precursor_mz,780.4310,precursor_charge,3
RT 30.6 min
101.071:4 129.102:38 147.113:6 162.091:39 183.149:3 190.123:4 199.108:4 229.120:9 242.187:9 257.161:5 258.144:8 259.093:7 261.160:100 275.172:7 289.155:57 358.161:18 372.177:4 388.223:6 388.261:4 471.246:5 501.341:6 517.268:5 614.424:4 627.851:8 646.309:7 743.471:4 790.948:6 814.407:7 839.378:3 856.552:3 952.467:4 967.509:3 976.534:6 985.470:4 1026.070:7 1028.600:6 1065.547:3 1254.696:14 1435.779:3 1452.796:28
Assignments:
147.11 y1
275.17 y2
501.34 y4
614.42 y5
743.47 y6
856.55 y7
1028.60 y9
1254.70 y11
627.85 y11(2+)
1452.80 y13
790.95 y14(2+)
1026.07 y18(2+)
289.16 b2
388.22 b3
517.27 b4
646.31 b5
129.10 y1-H2O
257.16 y2-H2O
258.14 y2-NH3
1435.78 y13-NH3
967.51 b8-NH3
261.16 a2
199.11 internal PT
229.12 internal VE
242.19 internal LK
259.09 internal EE
358.16 internal VEE
372.18 internal EEL
471.25 internal VEEL
101.07 immonium Q
Top candidate: [+26.0157]-VYVEELKPTPEGDLEILLQK
Reliability: strong
Mods: an acetaldehyde adduct on the N-terminus; Calculated monoisotopic mass: 2338.2672 Da; Mass error: +1.7 ppm; Share of listed intensity explained: 84%; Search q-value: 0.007; Species: Bos taurus; Observed mass: 2338.271 Da; Stretches of unproven order: V1-Y2, P8-T9, P10-E11, G12-D13

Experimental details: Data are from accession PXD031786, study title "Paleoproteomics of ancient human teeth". Biological source: Homo sapiens. Sample conditions: material: ancient tooth. Protease used: trypsin. Instrument = Orbitrap Exploris 480.